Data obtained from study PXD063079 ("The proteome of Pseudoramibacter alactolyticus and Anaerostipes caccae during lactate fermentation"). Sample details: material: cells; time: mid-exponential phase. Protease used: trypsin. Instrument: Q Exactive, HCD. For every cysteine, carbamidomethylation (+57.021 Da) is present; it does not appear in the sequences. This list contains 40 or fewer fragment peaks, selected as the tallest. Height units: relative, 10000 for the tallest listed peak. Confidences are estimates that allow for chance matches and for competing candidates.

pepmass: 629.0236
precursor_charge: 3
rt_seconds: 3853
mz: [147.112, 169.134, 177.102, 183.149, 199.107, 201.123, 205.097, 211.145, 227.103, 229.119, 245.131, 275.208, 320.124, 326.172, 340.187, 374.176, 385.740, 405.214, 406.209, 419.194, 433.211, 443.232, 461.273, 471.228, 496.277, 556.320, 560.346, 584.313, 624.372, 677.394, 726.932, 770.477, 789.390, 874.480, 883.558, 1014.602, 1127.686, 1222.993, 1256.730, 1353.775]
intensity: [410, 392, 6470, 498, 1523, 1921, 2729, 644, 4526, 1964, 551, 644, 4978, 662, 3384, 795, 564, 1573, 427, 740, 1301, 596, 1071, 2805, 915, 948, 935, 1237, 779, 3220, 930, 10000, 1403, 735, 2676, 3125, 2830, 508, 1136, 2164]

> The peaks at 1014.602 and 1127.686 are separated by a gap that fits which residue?
The gap equals 113.084 and corresponds to leucine or isoleucine (L/I), which has a residue mass of 113.084.

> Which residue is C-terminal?
The residue is lysine (K).

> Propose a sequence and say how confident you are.
GFDIVPEIMIPLVGEKK
Confidence: 0.99

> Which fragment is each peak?
y7 (770.48) | a2 (177.10) | b3 (320.12) | internal PE (227.10) | internal PEI (340.19) | y12(2+) (677.39) | y9 (1014.60) | y10 (1127.69) | internal PEIM (471.23) | b2 (205.10) | y8 (883.56) | y12 (1353.78) | internal DI (229.12) | internal DI-CO (201.12) | a4 (405.21) | internal PE-CO (199.11) | b4 (433.21) | internal PEIMI (584.31) | y11 (1256.73) | y4 (461.27) | y5 (560.35) | y13(2+) (726.93) | internal PLVGE (496.28) | internal EIM (374.18) | internal PLVGEK (624.37) | internal VPE (326.17) | internal IP (211.15) | y2 (275.21) | y7(2+) (385.74) | internal IM (245.13) | internal IP-CO (183.15) | y1 (147.11)